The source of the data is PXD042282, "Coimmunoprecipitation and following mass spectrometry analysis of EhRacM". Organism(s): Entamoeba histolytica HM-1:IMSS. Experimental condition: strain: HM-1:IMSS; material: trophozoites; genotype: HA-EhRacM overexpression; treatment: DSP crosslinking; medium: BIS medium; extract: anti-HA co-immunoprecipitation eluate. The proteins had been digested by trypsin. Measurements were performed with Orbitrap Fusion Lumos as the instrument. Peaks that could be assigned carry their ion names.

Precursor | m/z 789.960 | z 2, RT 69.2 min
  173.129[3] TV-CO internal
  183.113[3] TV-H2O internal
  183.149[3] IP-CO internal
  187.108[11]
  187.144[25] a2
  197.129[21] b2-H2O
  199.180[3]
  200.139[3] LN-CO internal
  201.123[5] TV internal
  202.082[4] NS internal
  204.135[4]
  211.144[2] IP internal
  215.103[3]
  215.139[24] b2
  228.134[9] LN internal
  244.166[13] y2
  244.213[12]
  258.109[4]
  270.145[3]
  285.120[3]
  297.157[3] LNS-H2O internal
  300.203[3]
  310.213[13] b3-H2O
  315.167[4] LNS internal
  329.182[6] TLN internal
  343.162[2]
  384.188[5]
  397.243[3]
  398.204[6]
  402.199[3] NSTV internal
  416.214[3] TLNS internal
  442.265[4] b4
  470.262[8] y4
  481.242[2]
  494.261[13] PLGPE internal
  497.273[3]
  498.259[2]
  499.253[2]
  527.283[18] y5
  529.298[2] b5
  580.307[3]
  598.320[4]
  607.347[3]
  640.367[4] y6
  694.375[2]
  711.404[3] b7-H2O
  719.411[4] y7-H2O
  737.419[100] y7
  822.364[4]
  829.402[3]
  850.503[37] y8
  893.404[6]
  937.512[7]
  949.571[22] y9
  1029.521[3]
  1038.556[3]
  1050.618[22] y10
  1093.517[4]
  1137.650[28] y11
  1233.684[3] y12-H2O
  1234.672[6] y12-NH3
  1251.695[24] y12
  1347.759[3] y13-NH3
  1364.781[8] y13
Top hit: ITLNSTVIPLGPEPK
Est. probability: 0.99
Molecular formula: C72H123N17O22
Calculated monoisotopic mass: 1577.9029 Da
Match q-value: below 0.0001
Source protein: WW domain-containing protein (EHI_068340, C4LU27)
Taxon: Entamoeba histolytica
Residues the ladder does not order: I1-T2, P12-E13, P14-K15